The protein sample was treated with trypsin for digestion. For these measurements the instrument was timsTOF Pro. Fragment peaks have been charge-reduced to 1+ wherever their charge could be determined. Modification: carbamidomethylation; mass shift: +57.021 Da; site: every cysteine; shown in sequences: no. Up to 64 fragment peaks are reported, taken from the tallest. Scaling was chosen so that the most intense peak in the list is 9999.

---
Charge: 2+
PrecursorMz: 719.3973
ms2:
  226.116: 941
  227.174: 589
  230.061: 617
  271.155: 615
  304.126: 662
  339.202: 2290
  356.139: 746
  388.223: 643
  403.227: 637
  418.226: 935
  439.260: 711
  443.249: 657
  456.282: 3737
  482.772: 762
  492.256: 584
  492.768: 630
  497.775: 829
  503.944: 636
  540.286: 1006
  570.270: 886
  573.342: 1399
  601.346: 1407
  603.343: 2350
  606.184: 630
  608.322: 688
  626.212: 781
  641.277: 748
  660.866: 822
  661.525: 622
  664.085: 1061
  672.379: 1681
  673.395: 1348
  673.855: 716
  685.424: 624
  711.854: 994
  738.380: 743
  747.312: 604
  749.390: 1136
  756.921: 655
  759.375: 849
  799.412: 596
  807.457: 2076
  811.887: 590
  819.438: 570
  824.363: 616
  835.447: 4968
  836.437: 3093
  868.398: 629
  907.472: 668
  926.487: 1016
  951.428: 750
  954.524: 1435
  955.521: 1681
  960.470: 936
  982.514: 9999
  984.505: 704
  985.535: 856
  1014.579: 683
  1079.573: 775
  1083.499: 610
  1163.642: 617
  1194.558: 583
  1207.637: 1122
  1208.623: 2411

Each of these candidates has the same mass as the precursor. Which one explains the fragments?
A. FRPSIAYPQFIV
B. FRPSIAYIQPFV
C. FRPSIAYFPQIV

Option: C; peptide: FRPSIAYFPQIV. The b and y ions that match come to 7 for A, 6 for B and 11 for C.

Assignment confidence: 99%
Assignments: internal PQI = 339.202, b7++ = 418.226, y4-NH3 = 439.260, y4 = 456.282, b9++ = 540.286, b5 = 601.346, y5 = 603.343, b11++ = 660.866, b6 = 672.379, y6-NH3 = 749.390, b7 = 835.447, a8 = 954.524, a8 iso1 = 955.521, b8 = 982.514, b9 = 1079.573, b10 = 1207.637